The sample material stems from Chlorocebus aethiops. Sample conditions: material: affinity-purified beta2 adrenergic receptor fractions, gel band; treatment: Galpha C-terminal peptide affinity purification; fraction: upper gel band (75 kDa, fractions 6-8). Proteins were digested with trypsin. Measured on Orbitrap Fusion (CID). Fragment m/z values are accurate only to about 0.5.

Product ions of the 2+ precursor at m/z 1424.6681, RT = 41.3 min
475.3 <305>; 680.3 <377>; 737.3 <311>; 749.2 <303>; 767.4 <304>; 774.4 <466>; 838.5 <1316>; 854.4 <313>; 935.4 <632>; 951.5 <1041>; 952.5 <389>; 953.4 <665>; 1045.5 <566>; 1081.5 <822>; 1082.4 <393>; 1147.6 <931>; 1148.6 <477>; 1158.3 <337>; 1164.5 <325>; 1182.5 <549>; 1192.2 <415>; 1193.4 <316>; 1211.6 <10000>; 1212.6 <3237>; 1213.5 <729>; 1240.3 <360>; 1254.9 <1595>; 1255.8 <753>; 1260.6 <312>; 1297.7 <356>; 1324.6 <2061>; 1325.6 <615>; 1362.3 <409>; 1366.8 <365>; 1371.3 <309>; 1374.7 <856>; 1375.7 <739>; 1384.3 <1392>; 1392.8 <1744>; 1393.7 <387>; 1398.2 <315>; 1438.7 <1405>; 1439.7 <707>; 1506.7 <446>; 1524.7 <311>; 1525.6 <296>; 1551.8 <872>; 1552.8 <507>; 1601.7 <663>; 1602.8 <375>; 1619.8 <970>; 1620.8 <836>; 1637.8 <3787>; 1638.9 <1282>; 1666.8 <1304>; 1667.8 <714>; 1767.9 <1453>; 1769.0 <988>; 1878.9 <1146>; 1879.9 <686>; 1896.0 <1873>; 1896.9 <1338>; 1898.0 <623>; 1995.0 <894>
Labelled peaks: 475.3 y5, 680.3 b6, 737.3 y7, 767.4 b7, 838.5 y8, 854.4 b8, 935.4 b9-H2O, 951.5 y9, 952.5 y9 M+1, 953.4 b9, 1081.5 b10, 1082.4 b10 M+1, 1164.5 b11-H2O, 1182.5 b11, 1211.6 y11, 1212.6 y11 M+1, 1297.7 b12, 1324.6 y12, 1325.6 y12 M+1, 1392.8 b13-H2O, 1438.7 y13, 1439.7 y13 M+1, 1506.7 b14-H2O, 1524.7 b14, 1525.6 b14 M+1, 1551.8 y14, 1552.8 y14 M+1, 1619.8 b15-H2O, 1637.8 b15, 1638.9 b15 M+1, 1666.8 y15, 1667.8 y15 M+1, 1767.9 y16, 1769.0 y16 M+1, 1878.9 y17-NH3, 1896.0 y17, 1896.9 y17 M+1, 1898.0 b17, 1995.0 y18
Sequences that fit:
1. AKC(+47.98)ELSSSVQTDINLPYLTM(+15.99)DSSGPK (likely)
Precursor neutral mass: 2847.322 Da